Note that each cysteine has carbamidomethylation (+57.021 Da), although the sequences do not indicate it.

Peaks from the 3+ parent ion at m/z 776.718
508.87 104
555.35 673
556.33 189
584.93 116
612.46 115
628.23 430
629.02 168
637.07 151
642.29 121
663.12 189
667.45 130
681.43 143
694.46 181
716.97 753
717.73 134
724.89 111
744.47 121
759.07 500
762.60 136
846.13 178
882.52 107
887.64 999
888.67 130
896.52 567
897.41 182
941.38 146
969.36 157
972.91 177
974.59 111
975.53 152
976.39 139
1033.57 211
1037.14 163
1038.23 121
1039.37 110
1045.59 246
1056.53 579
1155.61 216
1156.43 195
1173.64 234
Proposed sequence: VRPFTDEEAKVCPEDSPVPR (strong, 90%)
Molecular formula: C100H158N28O34S
Backbone bonds with an ion: 7 of 19
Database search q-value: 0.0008
Source protein: Kinesin-like protein, putative (Tb11.01.2530, Q383K3)
Species: Trypanosoma brucei
Residues the ladder does not order: V1-R2, P3-E8, P13-D15, S16-R20
Annotated peaks:
- 887.64: b15++
- 716.97: b12++
- 555.35: y5
- 1056.53: y9
- 896.52: y8
- 1045.59: b9
- 1173.64: b10
- 1155.61: y10
- 1156.43: y10 13C
- 556.33: y5 13C
- 897.41: y8 13C
- 1037.14: y18++
- 637.07: b11++
- 642.29: y11++
- 974.59: b8

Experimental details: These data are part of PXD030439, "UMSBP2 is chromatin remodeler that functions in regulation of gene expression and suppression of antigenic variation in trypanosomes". organism=Trypanosoma brucei. Conditions of this sample: material: cell lysate; treatment: affinity pull-down with TbUMSBP2 bait; extract: high-salt eluate, SDS-PAGE gel band, tryptic digest. For digestion, trypsin was used. Acquired on LTQ Orbitrap with CID. MS2 resolution: low (0.5 m/z tolerance).